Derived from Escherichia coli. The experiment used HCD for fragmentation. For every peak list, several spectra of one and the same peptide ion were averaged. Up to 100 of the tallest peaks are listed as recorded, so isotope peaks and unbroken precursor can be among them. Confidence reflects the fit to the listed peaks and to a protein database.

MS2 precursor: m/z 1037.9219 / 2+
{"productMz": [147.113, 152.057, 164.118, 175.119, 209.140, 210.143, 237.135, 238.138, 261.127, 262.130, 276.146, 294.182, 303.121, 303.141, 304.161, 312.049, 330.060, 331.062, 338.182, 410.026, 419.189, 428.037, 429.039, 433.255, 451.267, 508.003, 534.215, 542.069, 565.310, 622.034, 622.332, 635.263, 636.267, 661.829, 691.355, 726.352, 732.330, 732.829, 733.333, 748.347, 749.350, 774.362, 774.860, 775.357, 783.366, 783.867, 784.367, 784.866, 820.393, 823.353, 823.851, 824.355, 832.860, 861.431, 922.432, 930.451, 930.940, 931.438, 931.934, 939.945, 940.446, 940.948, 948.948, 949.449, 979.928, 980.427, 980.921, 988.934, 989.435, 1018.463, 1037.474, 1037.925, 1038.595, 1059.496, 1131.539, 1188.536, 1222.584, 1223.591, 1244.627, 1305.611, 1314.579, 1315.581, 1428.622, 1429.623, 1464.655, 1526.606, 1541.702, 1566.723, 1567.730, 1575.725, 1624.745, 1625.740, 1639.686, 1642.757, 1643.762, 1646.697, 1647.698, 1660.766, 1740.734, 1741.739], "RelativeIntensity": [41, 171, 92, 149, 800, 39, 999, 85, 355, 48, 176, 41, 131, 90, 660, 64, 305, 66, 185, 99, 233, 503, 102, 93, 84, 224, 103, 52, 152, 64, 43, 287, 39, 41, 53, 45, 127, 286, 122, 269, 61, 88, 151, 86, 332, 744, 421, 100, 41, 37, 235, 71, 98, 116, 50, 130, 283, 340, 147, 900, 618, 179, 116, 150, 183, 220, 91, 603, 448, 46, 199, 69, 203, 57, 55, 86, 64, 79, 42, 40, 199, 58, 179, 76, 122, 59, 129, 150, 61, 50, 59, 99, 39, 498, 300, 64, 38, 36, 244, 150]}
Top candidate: HVTLNGS(ph)EES(ph)IITDDER
Confidence: confident, 99%
Modifications: phosphorylation on S7 and phosphorylation on S10
Chemical formula: C78H129N23O39P2
Matched intensity: 35%
Backbone bonds with an ion: 12 of 16
Residues the ladder does not order: H1-V2, S7-S10
Peak identities: y1 = 175.119, a2 = 209.140, a2 isotope = 210.143, b2 = 237.135, b2 isotope = 238.138, y2 = 304.161, b3 = 338.182, y3 = 419.189, b4-H2O = 433.255, b4 = 451.267, y4 = 534.215, b5 = 565.310, b6 = 622.332, y5 = 635.263, y5 isotope = 636.267, b7-H3PO4 = 691.355, y6 = 748.347, y6 isotope = 749.350, b8-H3PO4 = 820.393, y7 = 861.431, y8-H3PO4 = 930.451, precursor-H3PO4++ = 988.934, precursor-H3PO4++ isotope = 989.435, precursor++ = 1037.925, y9-H3PO4 = 1059.496, y10-H3PO4 = 1188.536, y13-H3PO4 = 1526.606, y15-H3PO4 = 1740.734, y15-H3PO4 isotope = 1741.739